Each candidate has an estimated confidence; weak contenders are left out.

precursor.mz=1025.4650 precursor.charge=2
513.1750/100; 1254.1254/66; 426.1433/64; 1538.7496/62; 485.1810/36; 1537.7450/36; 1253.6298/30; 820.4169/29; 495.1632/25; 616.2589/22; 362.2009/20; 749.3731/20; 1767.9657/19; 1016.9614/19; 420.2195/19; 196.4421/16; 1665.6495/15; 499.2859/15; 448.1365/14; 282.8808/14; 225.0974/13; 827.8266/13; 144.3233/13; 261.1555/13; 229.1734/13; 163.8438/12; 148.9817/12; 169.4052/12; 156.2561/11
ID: (+42.01)-MDHSPTTSSLMASSNVTNK [fairly high]
Mods: acetylation on the N-terminus | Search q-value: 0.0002 | Source protein: Heterogeneous nuclear ribonucleoprotein C (LOC115572462, A0A671WNG3) | Location: 1-19 | Taxon: Sparus aurata
What each peak is:
261.1555 y2
362.2009 y3
749.3731 y7
820.4169 y8
1537.7450 y15
426.1433 b3
513.1750 b4
495.1632 b4-18
485.1810 a4
1016.9614 precursor-17^2+
225.0974 internal HS
1538.7496 y15 13C

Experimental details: This sample is of Sparus aurata origin. Conditions of this sample: material: skin mucus; treatment: hypoxia. Digested with trypsin. Instrument of acquisition: Q Exactive.